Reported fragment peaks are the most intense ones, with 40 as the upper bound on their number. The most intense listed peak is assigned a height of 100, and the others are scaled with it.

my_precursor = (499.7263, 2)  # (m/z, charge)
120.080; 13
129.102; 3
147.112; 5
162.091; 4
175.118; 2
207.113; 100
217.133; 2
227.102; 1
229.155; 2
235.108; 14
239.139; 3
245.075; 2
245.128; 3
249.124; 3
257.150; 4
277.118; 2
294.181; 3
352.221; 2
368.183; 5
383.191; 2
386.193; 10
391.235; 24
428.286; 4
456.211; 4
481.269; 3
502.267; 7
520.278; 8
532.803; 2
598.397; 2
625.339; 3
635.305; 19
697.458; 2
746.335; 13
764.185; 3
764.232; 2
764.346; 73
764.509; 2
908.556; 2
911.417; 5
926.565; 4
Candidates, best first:
* SFEDEPFK (high)
Modifications: none; Matched intensity: 83%; Precursor neutral mass: 997.438 Da; Order not shown by the fragments: none
Assigned peaks:
120.080; 13 <immonium F>
129.102; 3 <y1-H2O>
147.112; 5 <y1>
162.091; 4 <unassigned>
175.118; 2 <unassigned>
207.113; 100 <a2>
217.133; 2 <int PF-CO>
227.102; 1 <int EP>
229.155; 2 <unassigned>
235.108; 14 <b2>
239.139; 3 <unassigned>
245.075; 2 <int ED>
245.128; 3 <int PF>
249.124; 3 <int FE-CO>
257.150; 4 <unassigned>
277.118; 2 <int FE>
294.181; 3 <y2>
352.221; 2 <unassigned>
368.183; 5 <unassigned>
383.191; 2 <unassigned>
386.193; 10 <unassigned>
391.235; 24 <y3>
428.286; 4 <unassigned>
456.211; 4 <y7++>
481.269; 3 <unassigned>
502.267; 7 <y4-H2O>
520.278; 8 <y4>
532.803; 2 <unassigned>
598.397; 2 <unassigned>
625.339; 3 <unassigned>
635.305; 19 <y5>
697.458; 2 <unassigned>
746.335; 13 <y6-H2O>
764.185; 3 <unassigned>
764.232; 2 <unassigned>
764.346; 73 <y6>
764.509; 2 <unassigned>
908.556; 2 <unassigned>
911.417; 5 <y7>
926.565; 4 <unassigned>

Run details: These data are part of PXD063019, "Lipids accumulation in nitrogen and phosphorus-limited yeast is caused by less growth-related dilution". The study covers Yarrowia lipolytica and Rhodotorula toruloides. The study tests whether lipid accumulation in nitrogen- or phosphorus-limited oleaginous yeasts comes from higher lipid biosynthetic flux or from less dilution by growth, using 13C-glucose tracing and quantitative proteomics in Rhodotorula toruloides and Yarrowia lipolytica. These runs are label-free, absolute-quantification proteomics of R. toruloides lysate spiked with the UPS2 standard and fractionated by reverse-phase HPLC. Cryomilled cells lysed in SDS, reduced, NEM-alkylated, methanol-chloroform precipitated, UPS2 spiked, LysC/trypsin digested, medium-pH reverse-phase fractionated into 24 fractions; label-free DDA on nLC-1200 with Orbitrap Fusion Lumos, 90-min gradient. Experimental condition: strain: IFO0880; material: cells; method: label-free data-dependent acquisition, Orbitrap Fusion Lumos. Proteins were cut into peptides with trypsin. Fragmentation used: HCD.